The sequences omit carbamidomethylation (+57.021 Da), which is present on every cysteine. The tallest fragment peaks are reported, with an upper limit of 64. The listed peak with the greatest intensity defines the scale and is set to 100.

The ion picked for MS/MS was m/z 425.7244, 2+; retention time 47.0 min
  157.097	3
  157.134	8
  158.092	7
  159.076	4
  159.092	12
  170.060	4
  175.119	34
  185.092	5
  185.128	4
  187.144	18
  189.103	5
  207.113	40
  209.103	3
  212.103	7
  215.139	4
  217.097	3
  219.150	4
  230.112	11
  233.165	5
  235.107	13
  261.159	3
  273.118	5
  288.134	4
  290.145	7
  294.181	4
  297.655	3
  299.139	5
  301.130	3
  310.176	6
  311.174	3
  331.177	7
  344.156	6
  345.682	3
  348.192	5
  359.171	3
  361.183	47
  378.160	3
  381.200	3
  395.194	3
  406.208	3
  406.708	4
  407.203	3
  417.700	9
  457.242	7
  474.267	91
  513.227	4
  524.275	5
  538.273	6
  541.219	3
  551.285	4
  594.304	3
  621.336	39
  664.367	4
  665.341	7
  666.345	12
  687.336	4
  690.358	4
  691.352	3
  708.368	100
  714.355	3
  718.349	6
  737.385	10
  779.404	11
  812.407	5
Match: AASFLADR (confidence 99%)
Monoisotopic mass: 849.4345 Da | Error: -0.3 ppm | Share of listed intensity explained: 71% | Bonds covered: 7 of 7 | Protein: Uncharacterized protein aq_2175 (aq_2175, O67924) | Position in protein: 159-166 | Precursor neutral mass: 849.434 Da
Assigned peaks: 708.368 y6+, 474.267 y4+, 361.183 y3+, 207.113 internal SF-CO, 621.336 y5+, 175.119 y1+, 235.107 internal SF, 230.112 b3+, 779.404 y7+, 157.134 internal LA-CO, 158.092 y1-NH3+, 212.103 b3-H2O+, 457.242 y4-NH3+, 290.145 y2+, 344.156 y3-NH3+, 273.118 y2-NH3+, 348.192 internal SFL, 233.165 internal FL-CO, 185.128 internal LA, 690.358 y6-H2O+, 159.076 internal AS, 345.682 y6-H2O++, 359.171 b4-H2O+, 217.097 internal SF-H2O, 311.174 y5++, 261.159 internal FL, 381.200 y7-H2O++

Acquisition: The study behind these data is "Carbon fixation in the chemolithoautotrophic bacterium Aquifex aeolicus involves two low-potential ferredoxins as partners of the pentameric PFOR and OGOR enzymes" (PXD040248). The sample is from Aquifex aeolicus. Sample conditions: strain: VF5; material: cells; medium: SME mineral medium with thiosulfate under H2/CO2; time: late exponential phase; extract: total protein extract (5% SDS), S-Trap digestion. The protease used was trypsin. Fragmentation by HCD; spectra measured on Q Exactive.